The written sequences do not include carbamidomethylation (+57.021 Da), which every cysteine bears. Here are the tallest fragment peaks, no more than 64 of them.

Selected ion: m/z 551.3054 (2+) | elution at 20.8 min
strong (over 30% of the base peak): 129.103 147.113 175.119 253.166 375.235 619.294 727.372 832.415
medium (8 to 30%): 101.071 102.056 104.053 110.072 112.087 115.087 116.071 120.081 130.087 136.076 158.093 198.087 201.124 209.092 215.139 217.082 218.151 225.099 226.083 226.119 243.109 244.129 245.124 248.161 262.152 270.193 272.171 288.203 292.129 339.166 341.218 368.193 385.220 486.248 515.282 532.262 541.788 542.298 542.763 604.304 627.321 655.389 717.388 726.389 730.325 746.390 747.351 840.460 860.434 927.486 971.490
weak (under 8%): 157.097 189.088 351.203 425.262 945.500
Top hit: LRDLNDISR 99%
Modified residues: none | Formula: C45H80N16O16 | Precursor mass error: +2.2 ppm | Share of listed intensity explained: 41% | Bonds covered: 6 of 8 | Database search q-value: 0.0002 | From protein: Tropomyosin-2-like (LOC116287308, A0A6P8H2K8) | Residues: 122-130 | Observed mass: 1100.596 Da | Stretches of unproven order: L1-R2, N5-D6
Fragment matches: 727.372 (b6), 375.235 (y3), 175.119 (y1), 832.415 (y7), 253.166 (b2-NH3), 542.298 (p-H2O++), 245.124 (y2-NH3), 717.388 (y6), 158.093 (y1-NH3), 112.087 (imm. R-NH3), 604.304 (y5), 385.220 (b3), 270.193 (b2), 368.193 (b3-NH3), 971.490 (y8-NH3), 840.460 (b7), 262.152 (y2), 486.248 (y8-NH3++), 927.486 (b8)

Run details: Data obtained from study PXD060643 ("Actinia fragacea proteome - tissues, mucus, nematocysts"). organism=Actinia fragacea. Sample conditions: extract: SDT buffer protein extract, trypsin digest. Proteins were cut into peptides with trypsin. MS2 spectra: HCD, acquired on Q Exactive HF.